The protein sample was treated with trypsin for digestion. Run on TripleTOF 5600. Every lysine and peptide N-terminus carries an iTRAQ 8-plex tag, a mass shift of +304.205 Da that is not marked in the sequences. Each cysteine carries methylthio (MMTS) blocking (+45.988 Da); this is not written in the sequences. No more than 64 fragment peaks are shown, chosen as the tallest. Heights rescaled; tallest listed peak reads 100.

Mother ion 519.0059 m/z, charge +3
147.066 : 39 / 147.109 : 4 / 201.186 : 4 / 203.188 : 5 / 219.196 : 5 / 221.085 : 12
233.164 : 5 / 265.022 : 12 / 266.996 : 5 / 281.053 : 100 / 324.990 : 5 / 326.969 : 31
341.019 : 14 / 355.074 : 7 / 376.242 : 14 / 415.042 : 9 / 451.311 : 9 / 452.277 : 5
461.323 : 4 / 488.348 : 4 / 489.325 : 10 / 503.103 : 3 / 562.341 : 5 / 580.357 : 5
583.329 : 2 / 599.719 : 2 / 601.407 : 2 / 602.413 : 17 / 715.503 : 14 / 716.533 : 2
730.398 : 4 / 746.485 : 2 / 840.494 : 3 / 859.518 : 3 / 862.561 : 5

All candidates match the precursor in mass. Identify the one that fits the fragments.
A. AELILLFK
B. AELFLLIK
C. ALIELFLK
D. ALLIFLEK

Select D (ALLIFLEK).

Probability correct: 99%
Peak annotations: {"b(1)": 376.242, "y(1)": 451.311, "b(2)": 489.325, "y(2)-18": 562.341, "y(2)": 580.357, "b(3)": 602.413, "b(4)": 715.503, "y(4)": 840.494, "b(5)": 862.561}